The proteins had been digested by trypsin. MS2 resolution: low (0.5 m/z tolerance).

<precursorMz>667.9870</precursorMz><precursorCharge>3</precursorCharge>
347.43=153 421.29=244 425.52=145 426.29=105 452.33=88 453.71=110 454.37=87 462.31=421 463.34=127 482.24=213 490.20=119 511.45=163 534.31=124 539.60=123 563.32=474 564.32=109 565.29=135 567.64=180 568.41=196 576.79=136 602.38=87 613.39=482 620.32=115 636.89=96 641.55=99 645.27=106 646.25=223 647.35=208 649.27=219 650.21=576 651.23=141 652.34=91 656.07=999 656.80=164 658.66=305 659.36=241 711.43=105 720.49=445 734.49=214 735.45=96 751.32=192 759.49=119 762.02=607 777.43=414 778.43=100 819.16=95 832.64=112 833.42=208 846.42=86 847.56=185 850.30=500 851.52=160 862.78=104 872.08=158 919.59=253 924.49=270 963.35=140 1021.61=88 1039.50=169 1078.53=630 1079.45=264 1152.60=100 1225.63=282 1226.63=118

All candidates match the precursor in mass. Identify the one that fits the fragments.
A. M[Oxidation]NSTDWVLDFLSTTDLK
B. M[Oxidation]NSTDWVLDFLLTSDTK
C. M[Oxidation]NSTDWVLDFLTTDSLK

Candidate C: M[Oxidation]NSTDWVLDFLTTDSLK.

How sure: confident, 99%
Fragment assignments: 1078.53 is b9 | 762.02 is b13-H2O 2+ | 850.30 is b7 | 613.39 is b10 2+ | 563.32 is y5 | 720.49 is b12 2+ | 462.31 is y4 | 777.43 is y7 | 1225.63 is b10 | 924.49 is y8 | 1079.45 is b9 isotope | 482.24 is b8 2+ | 751.32 is b6 | 1039.50 is y9 | 872.08 is b15 2+ | 963.35 is b8 | 576.79 is y10 2+ | 565.29 is b5 | 463.34 is y4 isotope | 759.49 is y7-H2O | 1226.63 is b10 isotope | 564.32 is y5 isotope | 778.43 is y7 isotope | 1152.60 is y10